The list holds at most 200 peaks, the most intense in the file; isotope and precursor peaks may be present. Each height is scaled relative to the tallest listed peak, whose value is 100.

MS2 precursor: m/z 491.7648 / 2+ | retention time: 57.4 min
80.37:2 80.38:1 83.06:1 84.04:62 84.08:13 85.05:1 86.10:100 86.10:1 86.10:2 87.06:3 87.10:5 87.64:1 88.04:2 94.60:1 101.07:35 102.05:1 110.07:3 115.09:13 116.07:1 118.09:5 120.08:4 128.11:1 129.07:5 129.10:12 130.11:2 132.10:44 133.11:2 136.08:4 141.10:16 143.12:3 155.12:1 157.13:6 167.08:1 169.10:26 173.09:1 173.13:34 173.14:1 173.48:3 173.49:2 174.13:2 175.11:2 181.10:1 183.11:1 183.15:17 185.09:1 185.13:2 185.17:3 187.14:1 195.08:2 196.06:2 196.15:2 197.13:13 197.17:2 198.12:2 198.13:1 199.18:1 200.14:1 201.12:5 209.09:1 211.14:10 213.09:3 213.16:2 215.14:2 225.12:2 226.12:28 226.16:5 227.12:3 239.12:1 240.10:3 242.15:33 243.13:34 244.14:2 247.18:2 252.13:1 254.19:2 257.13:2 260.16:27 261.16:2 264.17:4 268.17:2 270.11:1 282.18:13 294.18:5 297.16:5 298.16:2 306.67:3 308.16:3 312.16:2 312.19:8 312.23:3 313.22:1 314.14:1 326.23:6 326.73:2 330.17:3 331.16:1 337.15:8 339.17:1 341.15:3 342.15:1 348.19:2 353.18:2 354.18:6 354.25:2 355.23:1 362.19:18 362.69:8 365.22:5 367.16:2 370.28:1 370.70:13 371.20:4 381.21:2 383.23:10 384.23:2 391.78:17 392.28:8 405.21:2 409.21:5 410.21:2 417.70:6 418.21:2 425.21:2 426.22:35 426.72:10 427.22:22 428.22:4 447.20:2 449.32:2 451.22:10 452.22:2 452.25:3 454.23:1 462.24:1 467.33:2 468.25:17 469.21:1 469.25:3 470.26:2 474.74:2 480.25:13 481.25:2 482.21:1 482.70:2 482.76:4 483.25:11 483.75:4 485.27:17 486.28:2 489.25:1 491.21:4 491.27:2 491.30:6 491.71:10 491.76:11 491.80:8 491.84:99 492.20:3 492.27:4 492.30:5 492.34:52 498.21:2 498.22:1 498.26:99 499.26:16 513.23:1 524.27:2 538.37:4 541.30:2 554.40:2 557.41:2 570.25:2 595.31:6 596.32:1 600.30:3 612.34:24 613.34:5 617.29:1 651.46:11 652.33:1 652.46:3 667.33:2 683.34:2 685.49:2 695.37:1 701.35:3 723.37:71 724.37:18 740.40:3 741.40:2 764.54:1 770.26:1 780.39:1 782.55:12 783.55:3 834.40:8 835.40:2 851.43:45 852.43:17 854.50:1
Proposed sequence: APITDPQQL
Match confidence: 99%
Mods: none; Explained intensity: 58%; Backbone bonds with an ion: 7 of 8; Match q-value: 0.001; Source protein: Ribonucleoside-diphosphate reductase subunit M2 (RRM2, P31350); Species: Homo sapiens; Observed mass: 981.515 Da; Stretches of unproven order: A1-P2
Marked peaks: 86.10 [immonium L/I]; 498.26 [b5]; 723.37 [b7]; 84.04 [immonium Q-NH3]; 851.43 [b8]; 132.10 [y1]; 101.07 [immonium Q]; 243.13 [y2-NH3]; 242.15 [y2-H2O]; 226.12 [int PQ]; 260.16 [y2]; 169.10 [b2]; 427.22 [int PITD]; 724.37 [b7 13C]; 468.25 [y4-NH3]; 485.27 [y4]; 183.15 [int PI-CO]; 852.43 [b8 13C]; 499.26 [b5 13C]; 141.10 [a2]; 480.25 [b5-H2O]; 282.18 [b3]; 197.13 [int IT-H2O]; 491.76 [prec++]; 483.25 [prec-NH3++]; 383.23 [b4]; 211.14 [int PI]; 312.19 [int PIT]; 834.40 [b8-NH3]; 354.18 [int PQQ]; 595.31 [b6]; 294.18 [int PIT-H2O]; 365.22 [b4-H2O]; 482.76 [prec-H2O++]; 264.17 [b3-H2O]; 428.22 [int PITD 13C]; 483.75 [prec-NH3++ 13C]; 701.35 [y6]; 469.25 [y4-NH3 13C]; 600.30 [y5]; 341.15 [int DPQ]; 330.17 [int ITD]; 227.12 [int PQ 13C]; 213.09 [int DP]; 481.25 [b5-H2O 13C]; 215.14 [int IT]; 88.04 [immonium D]; 133.11 [y1 13C]; 198.12 [int PQ-CO]; 257.13 [int QQ]; 486.28 [y4 13C]; 312.16 [int ITD-H2O]; 470.26 [a5]; 254.19 [a3]; 835.40 [b8-NH3 13C]; 261.16 [y2 13C]; 244.14 [y2-NH3 13C]; 524.27 [int PITDP]; 384.23 [b4 13C]; 683.34 [y6-H2O]; 85.05 [immonium Q-NH3 13C]; 355.23 [a4]; 198.13 [int IT-H2O 13C]; 185.09 [int DP-CO]; 469.21 [int DPQQ]; 695.37 [a7]; 596.32 [b6 13C]; 342.15 [int DPQ 13C]; 652.33 [int PITDPQ]; 187.14 [int IT-CO]; 314.14 [int TDP]

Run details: organism=Homo sapiens. Recorded for this sample: run type: fraction series; strain: SK-N-MC expressing HLA-A*02:01; material: cells; health: Ewing sarcoma; treatment: interferon gamma; dose: 100 IU/mL; time: 24 h; extract: HLA class I peptides (bb7.2 immunoprecipitation); fraction: 4. Which protease was used? None; the peptides were measured undigested. Instrument used: Orbitrap Fusion. Fragmentation used: HCD.